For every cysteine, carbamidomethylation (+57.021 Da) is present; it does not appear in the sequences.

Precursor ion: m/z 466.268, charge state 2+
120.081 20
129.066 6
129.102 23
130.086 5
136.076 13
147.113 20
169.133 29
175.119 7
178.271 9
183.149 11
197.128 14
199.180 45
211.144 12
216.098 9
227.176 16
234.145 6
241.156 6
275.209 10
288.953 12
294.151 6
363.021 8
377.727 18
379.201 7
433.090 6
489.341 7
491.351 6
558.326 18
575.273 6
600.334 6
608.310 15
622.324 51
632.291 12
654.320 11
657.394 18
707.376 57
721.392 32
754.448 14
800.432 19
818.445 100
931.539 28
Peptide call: IPVTLNM[Oxidation]K
Est. probability: 99%
Modifications: oxidation on M7
Elemental formula: C41H74N10O12S
Theoretical neutral mass: 930.5208 Da
Backbone bonds with an ion: 5 of 7
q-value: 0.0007
From protein: Acyl-protein thioesterase 2 (Lypla2, Q9WTL7)
Position in protein: 62-69
Protein's organism: Mus musculus
Order not shown by the fragments: T4-N6
Marked peaks: 147.113 (y1 +K), 294.151 (y2 +M[Oxidation]), 622.324 (y5 +TLN), 721.392 (y6 +V), 818.445 (y7 +P), 211.144 (b2 +IP), 129.102 (y1-H2O), 130.086 (y1-NH3), 558.326 (y5-CH4SO), 657.394 (y6-CH4SO), 754.448 (y7-CH4SO), 800.432 (y7-H2O), 183.149 (a2)

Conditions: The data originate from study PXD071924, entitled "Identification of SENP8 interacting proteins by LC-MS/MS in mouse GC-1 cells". Sample from Mus musculus. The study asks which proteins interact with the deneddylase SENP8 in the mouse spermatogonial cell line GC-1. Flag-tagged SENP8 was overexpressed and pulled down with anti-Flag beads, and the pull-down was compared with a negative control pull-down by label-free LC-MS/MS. Experimental condition: strain: GC-1 spermatogonial cell line; material: cell lysate; extract: anti-Flag immunoprecipitation, in-gel digest. Digestion enzyme: trypsin. Instrument | Orbitrap Fusion Lumos. Fragments with a clear isotope pattern were recalculated as singly charged ions.